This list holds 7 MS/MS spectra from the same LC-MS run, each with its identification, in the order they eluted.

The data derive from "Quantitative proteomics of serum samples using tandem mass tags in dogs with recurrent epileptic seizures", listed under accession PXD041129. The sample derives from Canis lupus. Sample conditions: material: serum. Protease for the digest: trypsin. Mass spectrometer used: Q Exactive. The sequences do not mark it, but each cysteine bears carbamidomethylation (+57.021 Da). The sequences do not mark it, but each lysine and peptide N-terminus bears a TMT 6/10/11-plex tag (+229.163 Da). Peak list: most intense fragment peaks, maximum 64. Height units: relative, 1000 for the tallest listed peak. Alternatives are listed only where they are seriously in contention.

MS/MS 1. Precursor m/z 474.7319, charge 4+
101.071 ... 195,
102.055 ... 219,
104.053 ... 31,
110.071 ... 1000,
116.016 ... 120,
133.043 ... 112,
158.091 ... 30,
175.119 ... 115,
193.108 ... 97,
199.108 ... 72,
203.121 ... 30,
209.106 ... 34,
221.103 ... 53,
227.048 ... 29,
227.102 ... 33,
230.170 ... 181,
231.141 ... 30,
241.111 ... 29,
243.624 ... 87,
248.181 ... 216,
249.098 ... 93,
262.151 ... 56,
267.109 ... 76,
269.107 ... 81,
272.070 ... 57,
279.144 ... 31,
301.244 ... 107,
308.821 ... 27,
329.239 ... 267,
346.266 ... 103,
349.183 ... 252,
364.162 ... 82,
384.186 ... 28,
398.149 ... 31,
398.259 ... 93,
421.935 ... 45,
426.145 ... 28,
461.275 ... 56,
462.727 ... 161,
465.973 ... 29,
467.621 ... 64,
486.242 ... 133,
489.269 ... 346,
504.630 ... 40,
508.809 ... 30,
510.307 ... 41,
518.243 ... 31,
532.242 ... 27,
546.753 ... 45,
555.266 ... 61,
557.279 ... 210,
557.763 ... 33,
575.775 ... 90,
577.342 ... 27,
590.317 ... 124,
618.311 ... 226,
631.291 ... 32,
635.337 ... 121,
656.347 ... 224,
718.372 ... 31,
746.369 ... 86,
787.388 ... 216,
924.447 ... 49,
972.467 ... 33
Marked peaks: 175.119: y1, 262.151: y2, 349.183: y3, 486.242: y4, 243.624: y4^2, 557.279: y5, 279.144: y5^2, 656.347: y6, 787.388: y7, 924.447: y8, 462.727: y8^2, 308.821: y8^3, 575.775: y10^2, 384.186: y10^3, 329.239: b1, 489.269: b2, 618.311: b3, 746.369: b4, 972.467: b6, 555.266: b7^2, 158.091: y1-17, 518.243: y9-18^2, 631.291: y11-17^2, 546.753: b7-17^2, 301.244: a1, 461.275: a2, 590.317: a3, 718.372: a4, 199.108: internal-PE-28, 227.102: internal-PE, 241.111: internal-HM-28, 249.098: internal-EH-18, 267.109: internal-EH, 269.107: internal-HM, 364.162: internal-PEH, 398.149: internal-EHM, 101.071: imm(Q), 102.055: imm(E), 104.053: imm(M), 110.071: imm(H), 133.043: imm(C(cam)), 230.170: whole tag
Best candidate: VCEQPEHMVAHSSR
How sure: 0.99
Mods: only the fixed ones
Mass error: +0.2 ppm
Matched intensity: 80%
Cleavages seen: 12 of 13

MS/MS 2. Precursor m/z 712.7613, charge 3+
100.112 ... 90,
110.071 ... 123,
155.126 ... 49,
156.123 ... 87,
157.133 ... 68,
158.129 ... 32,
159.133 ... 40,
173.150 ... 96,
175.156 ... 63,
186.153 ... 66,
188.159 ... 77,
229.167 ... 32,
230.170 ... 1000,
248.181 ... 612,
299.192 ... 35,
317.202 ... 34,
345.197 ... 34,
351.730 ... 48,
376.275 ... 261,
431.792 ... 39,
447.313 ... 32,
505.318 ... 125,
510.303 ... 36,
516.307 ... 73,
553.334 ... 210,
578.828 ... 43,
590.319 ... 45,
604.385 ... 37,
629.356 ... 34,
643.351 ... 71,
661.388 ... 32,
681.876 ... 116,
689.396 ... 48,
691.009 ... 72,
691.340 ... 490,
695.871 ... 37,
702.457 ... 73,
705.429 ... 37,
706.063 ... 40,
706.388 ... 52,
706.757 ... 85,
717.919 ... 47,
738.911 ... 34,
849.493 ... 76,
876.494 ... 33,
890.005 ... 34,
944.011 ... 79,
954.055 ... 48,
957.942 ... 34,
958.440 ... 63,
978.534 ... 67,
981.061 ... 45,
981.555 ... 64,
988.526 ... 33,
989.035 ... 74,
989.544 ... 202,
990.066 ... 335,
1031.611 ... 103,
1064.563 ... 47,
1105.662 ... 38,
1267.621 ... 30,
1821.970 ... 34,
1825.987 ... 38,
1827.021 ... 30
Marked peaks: 376.275: y1, 505.318: y2, 431.792: y3^2, 1105.662: y5, 553.334: y5^2, 717.919: y8^2, 702.457: b2, 351.730: b2^2, 1031.611: b5, 516.307: b5^2, 706.757: prec-18^3, 230.170: whole tag
Best candidate: KDTLDNEKEK
How sure: 0.99
Mods: only the fixed ones
Mass error: +0.5 ppm
Matched intensity: 34%
Cleavages seen: 5 of 9

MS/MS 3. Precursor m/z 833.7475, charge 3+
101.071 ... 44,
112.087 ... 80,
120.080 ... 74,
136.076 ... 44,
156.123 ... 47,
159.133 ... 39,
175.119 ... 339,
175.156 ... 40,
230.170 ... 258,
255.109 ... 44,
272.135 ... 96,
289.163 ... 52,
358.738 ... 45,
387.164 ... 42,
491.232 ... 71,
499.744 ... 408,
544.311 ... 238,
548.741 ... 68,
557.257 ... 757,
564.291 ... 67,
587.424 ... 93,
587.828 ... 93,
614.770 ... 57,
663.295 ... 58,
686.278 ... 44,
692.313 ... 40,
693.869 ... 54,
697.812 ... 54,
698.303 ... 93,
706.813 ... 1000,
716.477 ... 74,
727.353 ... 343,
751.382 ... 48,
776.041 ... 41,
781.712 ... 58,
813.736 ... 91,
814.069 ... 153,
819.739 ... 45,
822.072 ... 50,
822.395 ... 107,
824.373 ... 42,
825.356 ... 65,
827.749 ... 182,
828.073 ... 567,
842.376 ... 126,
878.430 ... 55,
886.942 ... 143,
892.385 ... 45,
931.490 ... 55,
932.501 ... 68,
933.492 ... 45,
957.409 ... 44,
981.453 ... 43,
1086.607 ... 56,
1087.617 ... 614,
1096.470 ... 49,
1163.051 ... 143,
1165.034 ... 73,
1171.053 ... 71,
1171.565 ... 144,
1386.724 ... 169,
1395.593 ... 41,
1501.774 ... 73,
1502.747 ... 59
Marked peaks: 175.119: y1, 289.163: y2, 564.291: y4, 727.353: y5, 842.376: y6, 499.744: y7^2, 557.257: y8^2, 614.770: y9^2, 663.295: y10^2, 706.813: y11^2, 892.385: y14^2, 587.424: b1, 716.477: b2, 358.738: b2^2, 1087.617: b5, 544.311: b5^2, 587.828: b6^2, 1386.724: b8, 693.869: b8^2, 751.382: b9^2, 886.942: b11^2, 1163.051: b15^2, 272.135: y2-17, 824.373: y6-18, 825.356: y6-17, 981.453: y7-17, 491.232: y7-17^2, 1096.470: y8-17, 548.741: y8-17^2, 1395.593: y11-17, 697.812: y11-18^2, 698.303: y11-17^2, 878.430: b11-17^2, 827.749: prec-18^3, 828.073: prec-17^3, 387.164: internal-DDR, 101.071: imm(Q), 112.087: imm(R-17), 120.080: imm(F), 136.076: imm(Y), 230.170: whole tag
Best candidate: KEQQDSPDDRDYFQNR
How sure: 0.99
Mods: only the fixed ones
Mass error: +0.6 ppm
Matched intensity: 82%
Cleavages seen: 12 of 15

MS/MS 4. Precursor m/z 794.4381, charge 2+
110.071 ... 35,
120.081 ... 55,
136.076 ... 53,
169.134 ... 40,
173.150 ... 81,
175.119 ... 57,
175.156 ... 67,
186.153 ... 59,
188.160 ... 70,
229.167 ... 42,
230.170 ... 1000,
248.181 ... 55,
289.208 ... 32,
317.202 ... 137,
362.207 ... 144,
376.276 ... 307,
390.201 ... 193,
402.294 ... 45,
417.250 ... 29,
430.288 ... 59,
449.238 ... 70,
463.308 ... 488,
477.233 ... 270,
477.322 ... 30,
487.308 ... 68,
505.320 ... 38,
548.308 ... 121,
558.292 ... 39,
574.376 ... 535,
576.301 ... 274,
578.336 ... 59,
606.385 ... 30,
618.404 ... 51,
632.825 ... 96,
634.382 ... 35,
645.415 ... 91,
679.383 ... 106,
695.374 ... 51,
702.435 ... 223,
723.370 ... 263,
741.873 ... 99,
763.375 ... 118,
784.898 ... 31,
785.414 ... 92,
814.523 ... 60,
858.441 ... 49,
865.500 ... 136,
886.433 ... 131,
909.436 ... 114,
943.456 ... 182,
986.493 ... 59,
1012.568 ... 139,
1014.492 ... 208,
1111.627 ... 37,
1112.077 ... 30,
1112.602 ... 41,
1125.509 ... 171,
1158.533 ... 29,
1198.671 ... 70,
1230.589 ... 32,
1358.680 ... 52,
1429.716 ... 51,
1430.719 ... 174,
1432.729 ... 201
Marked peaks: 376.276: y1, 477.322: y2, 574.376: y3, 645.415: y4, 702.435: y5, 865.500: y6, 1012.568: y7, 1111.627: y8, 1198.671: y9, 390.201: b1, 477.233: b2, 576.301: b3, 723.370: b4, 886.433: b5, 943.456: b6, 1014.492: b7, 558.292: b3-18, 362.207: a1, 449.238: a2, 548.308: a3, 695.374: a4, 858.441: a5, 986.493: a7, 120.081: imm(F), 136.076: imm(Y), 230.170: whole tag
Best candidate: CSVFYGAPTK
How sure: 0.99
Mods: only the fixed ones
Mass error: +5.3 ppm
Matched intensity: 61%
Cleavages seen: 9 of 9

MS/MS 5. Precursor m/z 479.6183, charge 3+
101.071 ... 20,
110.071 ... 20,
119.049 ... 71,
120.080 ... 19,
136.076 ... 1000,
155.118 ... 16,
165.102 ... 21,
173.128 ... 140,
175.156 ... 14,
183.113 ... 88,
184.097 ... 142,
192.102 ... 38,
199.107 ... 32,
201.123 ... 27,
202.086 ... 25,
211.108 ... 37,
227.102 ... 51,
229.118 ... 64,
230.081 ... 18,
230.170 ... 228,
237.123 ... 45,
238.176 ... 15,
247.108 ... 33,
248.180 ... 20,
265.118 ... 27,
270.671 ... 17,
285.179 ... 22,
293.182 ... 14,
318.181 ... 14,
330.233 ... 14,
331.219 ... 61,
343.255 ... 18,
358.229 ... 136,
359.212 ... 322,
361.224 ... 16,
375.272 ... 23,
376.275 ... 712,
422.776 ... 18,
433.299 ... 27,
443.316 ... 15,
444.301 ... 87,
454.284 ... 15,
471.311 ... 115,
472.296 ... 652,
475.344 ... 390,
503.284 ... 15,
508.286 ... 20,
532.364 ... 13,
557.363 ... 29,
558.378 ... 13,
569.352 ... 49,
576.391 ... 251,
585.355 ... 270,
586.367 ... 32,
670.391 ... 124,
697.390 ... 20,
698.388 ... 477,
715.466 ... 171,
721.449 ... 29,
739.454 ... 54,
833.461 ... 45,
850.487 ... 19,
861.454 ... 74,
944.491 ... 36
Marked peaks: 376.275: y1, 475.344: y2, 238.176: y2^2, 576.391: y3, 739.454: y4, 359.212: b1, 472.296: b2, 569.352: b3, 698.388: b4, 861.454: b5, 558.378: y3-18, 721.449: y4-18, 361.224: y4-18^2, 850.487: y5-18, 454.284: b2-18, 944.491: b6-18, 331.219: a1, 444.301: a2, 833.461: a5, 173.128: internal-TV-28, 183.113: internal-TV-18, 199.107: internal-PE-28, 201.123: internal-TV, 227.102: internal-PE, 237.123: internal-YT-28, 247.108: internal-YT-18, 265.118: internal-YT, 136.076: imm(Y), 230.170: whole tag
Best candidate: ELPEYTVK
How sure: 0.99
Mods: only the fixed ones
Mass error: +0.2 ppm
Matched intensity: 75%
Cleavages seen: 7 of 7

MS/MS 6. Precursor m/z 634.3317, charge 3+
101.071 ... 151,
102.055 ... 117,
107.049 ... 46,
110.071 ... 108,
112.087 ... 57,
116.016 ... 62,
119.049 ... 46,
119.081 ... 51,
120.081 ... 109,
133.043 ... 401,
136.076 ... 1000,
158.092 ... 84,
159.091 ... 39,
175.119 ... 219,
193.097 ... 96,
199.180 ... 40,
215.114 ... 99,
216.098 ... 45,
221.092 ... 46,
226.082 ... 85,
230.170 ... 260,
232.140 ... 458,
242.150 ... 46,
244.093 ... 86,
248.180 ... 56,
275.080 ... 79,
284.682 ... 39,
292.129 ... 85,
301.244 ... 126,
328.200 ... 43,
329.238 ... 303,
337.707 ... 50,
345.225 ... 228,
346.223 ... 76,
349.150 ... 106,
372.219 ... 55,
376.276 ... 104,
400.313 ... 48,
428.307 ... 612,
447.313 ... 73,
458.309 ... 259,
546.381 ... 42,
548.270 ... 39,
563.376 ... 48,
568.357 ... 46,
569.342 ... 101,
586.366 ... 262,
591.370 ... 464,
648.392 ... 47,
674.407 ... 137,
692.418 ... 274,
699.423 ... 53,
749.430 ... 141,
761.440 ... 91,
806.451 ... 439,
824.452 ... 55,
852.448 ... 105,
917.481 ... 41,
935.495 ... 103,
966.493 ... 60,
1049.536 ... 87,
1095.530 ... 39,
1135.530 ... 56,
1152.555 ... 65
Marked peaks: 175.119: y1, 232.140: y2, 345.225: y3, 458.309: y4, 586.366: y5, 749.430: y6, 806.451: y7, 935.495: y8, 1049.536: y9, 329.238: b1, 428.307: b2, 591.370: b3, 692.418: b4, 852.448: b5, 966.493: b6, 1095.530: b7, 1152.555: b8, 158.092: y1-17, 215.114: y2-17, 328.200: y3-17, 569.342: y5-17, 917.481: y8-18, 674.407: b4-18, 1135.530: b8-17, 301.244: a1, 400.313: a2, 563.376: a3, 824.452: a5, 193.097: internal-GY-28, 216.098: internal-NE-28, 221.092: internal-GY, 226.082: internal-NE-18, 242.150: internal-QL, 244.093: internal-NE, 275.080: internal-CN, 292.129: internal-YQ, 349.150: internal-GYQ, 101.071: imm(Q), 102.055: imm(E), 112.087: imm(R-17), 133.043: imm(C(cam)), 136.076: imm(Y), 230.170: whole tag
Best candidate: VVYTCNEGYQLIGR
How sure: 0.99
Mods: only the fixed ones
Mass error: +0.9 ppm
Matched intensity: 86%
Cleavages seen: 13 of 13

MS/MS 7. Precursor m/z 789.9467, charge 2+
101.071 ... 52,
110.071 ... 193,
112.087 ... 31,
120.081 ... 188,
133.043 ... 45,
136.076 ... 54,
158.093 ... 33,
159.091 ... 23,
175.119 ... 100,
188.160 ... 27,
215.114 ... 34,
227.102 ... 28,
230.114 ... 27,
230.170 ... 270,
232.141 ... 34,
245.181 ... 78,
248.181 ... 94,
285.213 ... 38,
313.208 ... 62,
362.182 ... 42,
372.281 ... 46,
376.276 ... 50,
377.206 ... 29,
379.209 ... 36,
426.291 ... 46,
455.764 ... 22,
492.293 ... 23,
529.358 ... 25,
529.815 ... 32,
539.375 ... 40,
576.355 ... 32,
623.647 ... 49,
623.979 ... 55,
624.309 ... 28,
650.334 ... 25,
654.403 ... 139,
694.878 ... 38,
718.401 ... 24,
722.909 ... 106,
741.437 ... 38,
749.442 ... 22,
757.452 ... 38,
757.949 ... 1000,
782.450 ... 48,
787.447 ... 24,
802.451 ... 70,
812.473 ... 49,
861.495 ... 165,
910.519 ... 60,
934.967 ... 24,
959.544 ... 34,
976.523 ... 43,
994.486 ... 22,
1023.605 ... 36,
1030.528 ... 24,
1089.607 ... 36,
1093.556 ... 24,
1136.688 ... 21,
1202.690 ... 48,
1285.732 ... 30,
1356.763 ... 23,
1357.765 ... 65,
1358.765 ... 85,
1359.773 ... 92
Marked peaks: 175.119: y1, 232.141: y2, 379.209: y3, 492.293: y4, 861.495: y7, 976.523: y8, 1089.607: y9, 1202.690: y10, 377.206: b1, 718.401: b4, 158.093: y1-17, 215.114: y2-17, 362.182: y3-17, 426.291: b2-64, 539.375: b3-64, 654.403: b4-64, 910.519: b6-64, 1023.605: b7-64, 1136.688: b8-64, 757.949: prec-64^2, 101.071: imm(Q), 112.087: imm(R-17), 120.081: imm(F), 230.170: whole tag
Best candidate: M[Oxidation]LLDQQLLFGR
How sure: 0.99
Mods: oxidation on M1
Mass error: -0.9 ppm
Matched intensity: 57%
Cleavages seen: 8 of 10